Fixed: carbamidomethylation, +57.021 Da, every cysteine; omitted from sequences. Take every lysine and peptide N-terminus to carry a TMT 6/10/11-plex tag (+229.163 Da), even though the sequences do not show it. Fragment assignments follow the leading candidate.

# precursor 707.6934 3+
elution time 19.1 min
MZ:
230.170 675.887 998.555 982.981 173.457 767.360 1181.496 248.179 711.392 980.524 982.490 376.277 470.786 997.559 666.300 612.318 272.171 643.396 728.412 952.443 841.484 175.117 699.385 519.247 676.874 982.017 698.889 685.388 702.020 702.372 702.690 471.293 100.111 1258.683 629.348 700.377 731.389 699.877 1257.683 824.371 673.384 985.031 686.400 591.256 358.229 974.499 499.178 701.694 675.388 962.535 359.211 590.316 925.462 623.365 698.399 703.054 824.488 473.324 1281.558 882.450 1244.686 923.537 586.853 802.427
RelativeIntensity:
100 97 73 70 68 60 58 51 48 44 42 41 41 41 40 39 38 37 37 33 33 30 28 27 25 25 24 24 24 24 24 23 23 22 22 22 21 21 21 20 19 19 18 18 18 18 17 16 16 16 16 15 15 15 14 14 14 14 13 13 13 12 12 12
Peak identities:
y1 175.117
y2 272.171
y5 629.348
y6 728.412
y7 841.484
y8++ 470.786
b1 359.211
b2 519.247
b3 666.300
b4 767.360
b5 824.371
b6 952.443
b8 1181.496
b14++ 925.462
y5-NH3 612.318
y6-NH3 711.392
y7-NH3 824.488
y8-NH3 923.537
p-H2O+++ 701.694
p-NH3+++ 702.020
tag ion 230.170
Rank 1: ECFTGQNDVIVSNRPR, 99%
Modifications: only the fixed ones
Molecular formula: C86[13C]4H146N27[15N]O29S
Calculated monoisotopic mass: 2120.0636 Da
Error: -2.5 ppm
Backbone bonds with an ion: 12 of 15
Neutral mass: 2120.058 Da

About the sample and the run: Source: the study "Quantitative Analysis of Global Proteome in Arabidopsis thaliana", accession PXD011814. Organism of origin: Arabidopsis thaliana. Conditions of this sample: material: seedling. Proteins were digested with trypsin. Recorded with HCD fragmentation (instrument: Q Exactive).